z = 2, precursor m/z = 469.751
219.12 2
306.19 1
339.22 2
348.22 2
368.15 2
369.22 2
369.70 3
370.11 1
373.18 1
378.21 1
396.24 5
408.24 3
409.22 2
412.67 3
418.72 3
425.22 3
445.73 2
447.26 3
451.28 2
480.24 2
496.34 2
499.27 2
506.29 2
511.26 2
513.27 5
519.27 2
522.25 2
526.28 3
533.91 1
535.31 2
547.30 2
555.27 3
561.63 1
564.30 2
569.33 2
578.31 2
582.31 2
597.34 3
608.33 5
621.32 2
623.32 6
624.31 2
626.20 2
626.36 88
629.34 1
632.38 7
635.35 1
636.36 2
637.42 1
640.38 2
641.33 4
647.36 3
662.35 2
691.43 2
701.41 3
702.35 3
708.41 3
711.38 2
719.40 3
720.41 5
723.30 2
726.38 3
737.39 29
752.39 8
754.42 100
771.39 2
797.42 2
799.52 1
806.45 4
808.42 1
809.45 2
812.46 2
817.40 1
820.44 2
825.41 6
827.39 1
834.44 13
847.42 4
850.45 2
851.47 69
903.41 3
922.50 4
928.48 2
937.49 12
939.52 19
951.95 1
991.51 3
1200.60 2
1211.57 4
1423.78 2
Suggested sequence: SPIQISFF
Estimated probability: 40%
Next best: SPQIISFF - 35%
Annotated peaks, assuming the first: {"409.22": "b4-17", "513.27": "y4", "608.33": "b6-18", "623.32": "y5-18", "624.31": "y5-17", "626.36": "b6", "641.33": "y5", "737.39": "y6-17", "754.42": "y6", "834.44": "y7-17", "851.47": "y7"}

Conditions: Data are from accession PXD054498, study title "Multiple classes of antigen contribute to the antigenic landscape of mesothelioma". organism=Homo sapiens. The sample: material: pleural effusion cells; clinical group: epithelioid malignant pleural mesothelioma; extract: HLA class I peptides (W6/32 immunoprecipitation). No protease digestion was performed before the peptides were measured. Measurements were performed with Bruker Daltonics timsTOF series as the instrument.